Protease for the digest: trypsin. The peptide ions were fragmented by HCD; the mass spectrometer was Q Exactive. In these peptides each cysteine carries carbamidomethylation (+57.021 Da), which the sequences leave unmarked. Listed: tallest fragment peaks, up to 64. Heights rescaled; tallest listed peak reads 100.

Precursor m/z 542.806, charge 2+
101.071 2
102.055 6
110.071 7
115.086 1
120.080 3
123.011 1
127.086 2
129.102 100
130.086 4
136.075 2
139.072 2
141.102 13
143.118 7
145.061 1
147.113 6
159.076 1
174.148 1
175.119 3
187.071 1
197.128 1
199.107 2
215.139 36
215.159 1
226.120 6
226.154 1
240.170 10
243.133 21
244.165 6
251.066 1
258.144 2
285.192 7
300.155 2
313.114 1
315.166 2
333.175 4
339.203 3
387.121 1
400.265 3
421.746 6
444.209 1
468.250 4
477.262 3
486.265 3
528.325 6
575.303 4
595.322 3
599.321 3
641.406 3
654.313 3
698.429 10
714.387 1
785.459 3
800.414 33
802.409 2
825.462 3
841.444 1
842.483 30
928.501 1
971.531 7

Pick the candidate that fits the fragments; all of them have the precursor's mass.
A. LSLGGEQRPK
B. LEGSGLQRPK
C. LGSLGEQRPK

LEGSGLQRPK (B).

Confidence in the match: very strong, 99%
Fragment assignments: immonium Q at 101.071, immonium E at 102.055, y1-H2O at 129.102, y1-NH3 at 130.086, y1 at 147.113, a2 at 215.139, y2-H2O at 226.154, b2 at 243.133, y2 at 244.165, internal SGL at 258.144, b3 at 300.155, internal GSGL at 315.166, y3 at 400.265, y8 2+ at 421.746, b5 at 444.209, y9-H2O 2+ at 477.262, y9 2+ at 486.265, y4 at 528.325, y5 at 641.406, y6 at 698.429, y7 at 785.459, y8-NH3 at 825.462, b8 at 841.444, y8 at 842.483, y9 at 971.531